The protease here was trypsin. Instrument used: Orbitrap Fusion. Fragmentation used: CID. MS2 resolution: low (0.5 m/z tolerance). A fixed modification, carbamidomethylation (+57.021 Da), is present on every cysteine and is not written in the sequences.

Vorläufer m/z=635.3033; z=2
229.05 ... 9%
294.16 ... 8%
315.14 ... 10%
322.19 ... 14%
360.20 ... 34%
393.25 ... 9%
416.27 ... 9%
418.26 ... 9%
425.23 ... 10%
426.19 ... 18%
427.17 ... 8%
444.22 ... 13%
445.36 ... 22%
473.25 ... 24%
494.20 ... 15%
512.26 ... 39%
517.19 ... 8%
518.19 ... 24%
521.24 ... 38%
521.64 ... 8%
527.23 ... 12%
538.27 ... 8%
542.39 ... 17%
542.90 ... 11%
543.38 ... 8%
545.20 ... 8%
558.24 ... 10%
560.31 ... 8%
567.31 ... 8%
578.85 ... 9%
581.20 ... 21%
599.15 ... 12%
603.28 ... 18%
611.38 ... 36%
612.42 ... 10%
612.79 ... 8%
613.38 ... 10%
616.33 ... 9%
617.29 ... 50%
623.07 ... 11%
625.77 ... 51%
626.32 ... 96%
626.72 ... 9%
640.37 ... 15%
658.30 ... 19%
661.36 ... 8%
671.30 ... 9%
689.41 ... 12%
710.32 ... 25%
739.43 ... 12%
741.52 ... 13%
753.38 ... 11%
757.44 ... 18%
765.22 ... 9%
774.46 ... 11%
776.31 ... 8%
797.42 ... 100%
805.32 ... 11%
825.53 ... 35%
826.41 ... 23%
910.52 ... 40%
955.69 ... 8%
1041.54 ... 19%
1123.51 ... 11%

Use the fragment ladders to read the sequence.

The 2+ precursor at m/z 635.3033 corresponds to a neutral mass of 1268.592 Da.

Take water plus a proton (19.018) as the start and read the y series from the C-terminus:
y2 294.16: +275.14 = a gap consistent with C(+57.02) + D, or F + K/Q, or K/Q + M(+15.99)
y3 393.25: +99.09 = V
y4 494.20: +100.95 = T
y5 581.20: +87.00 = S
y6 710.32: +129.12 = E
y7 797.42: +87.10 = S
y8 910.52: +113.10 = L/I
y9 1041.54: +131.02 = M
Taking the last y ion from MH+ leaves 228.06 = a gap consistent with D + L/I, or E + V, or M + P, or N + N

The b series goes from the N-terminus, and its starting value is a proton (1.007):
b2 229.05: +228.04 = a gap consistent with D + L/I, or E + V, or M + P, or N + N
b3 360.20: +131.15 = M
b4 473.25: +113.05 = L/I
b5 560.31: +87.06 = S
b6 689.41: +129.10 = E
b7 776.31: +86.90 = S
b? 1123.51: +347.20 = a gap, left open
Remaining mass between the last b ion and MH+ - H2O: 128.08 = K/Q

Joining the ladders at b 1123.51 and y 294.16: 147.06 = possibly F, or M(+15.99)

That gives [228.04]MLSESTV[147.06](K/Q); these steps do not settle the rest. Leu and Ile weigh the same, so both are written L.

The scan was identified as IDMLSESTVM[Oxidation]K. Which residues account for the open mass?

228.04: ID, 228.111 by calculation
147.06: M[Oxidation], 147.035 by calculation
The whole peptide comes to 1268.599 Da, against 1268.592 measured.

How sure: very strong
Fragment assignments: 797.42 = y7 | 626.32 = p-18^2 | 910.52 = y8 | 512.26 = y9-18^2 | 521.24 = y9^2 | 360.20 = b3 | 710.32 = y6 | 473.25 = b4 | 445.36 = a4 | 581.20 = y5 | 1041.54 = y9 | 494.20 = y4 | 689.41 = b6 | 1123.51 = b10 | 578.85 = y10^2 | 393.25 = y3 | 671.30 = b6-18 | 229.05 = b2 | 294.16 = y2 | 776.31 = b7 | 661.36 = a6 | 560.31 = b5